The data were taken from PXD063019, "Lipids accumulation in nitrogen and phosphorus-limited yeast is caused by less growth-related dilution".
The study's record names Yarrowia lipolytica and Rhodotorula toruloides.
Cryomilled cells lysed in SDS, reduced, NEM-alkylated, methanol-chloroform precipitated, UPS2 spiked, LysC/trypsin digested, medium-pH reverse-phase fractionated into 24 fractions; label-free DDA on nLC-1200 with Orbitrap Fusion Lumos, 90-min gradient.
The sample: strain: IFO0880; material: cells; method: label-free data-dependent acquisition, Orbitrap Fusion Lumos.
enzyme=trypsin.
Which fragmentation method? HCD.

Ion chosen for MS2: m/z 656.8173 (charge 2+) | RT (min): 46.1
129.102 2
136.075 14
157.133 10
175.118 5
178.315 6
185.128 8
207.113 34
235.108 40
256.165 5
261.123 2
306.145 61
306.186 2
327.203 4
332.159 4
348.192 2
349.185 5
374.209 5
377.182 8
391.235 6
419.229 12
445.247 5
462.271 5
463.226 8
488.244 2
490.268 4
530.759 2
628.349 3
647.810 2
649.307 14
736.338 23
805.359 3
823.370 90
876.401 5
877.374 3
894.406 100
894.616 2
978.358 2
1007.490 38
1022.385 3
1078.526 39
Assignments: 175.118 = y1 +R, 349.185 = y3 +SS, 463.226 = y4 +N, 649.307 = y5 +W, 736.338 = y6 +S, 823.370 = y7 +S, 894.406 = y8 +A, 1007.490 = y9 +L, 1078.526 = y10 +A, 235.108 = b2 +AY, 306.145 = b3 +A, 419.229 = b4 +L, 490.268 = b5 +A, 332.159 = y3-NH3, 805.359 = y7-H2O, 876.401 = y8-H2O, 877.374 = y8-NH3, 530.759 = y10-H2O^2, 207.113 = a2, 391.235 = a4, 462.271 = a5, 647.810 = precursor-H2O^2, 157.133 = int AL-CO, 185.128 = int AL, 256.165 = int ALA, 348.192 = int YAL, 136.075 = Imm-Y
Possible sequences:
- AYALASSWNSSR | 99%
Modifications: none; Calculated monoisotopic mass: 1311.6208 Da; Precursor mass error: -0.5 ppm; Bond coverage: 9 of 11; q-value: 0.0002; Precursor neutral mass: 1311.620 Da; Order not fixed by the main ion series: A1-Y2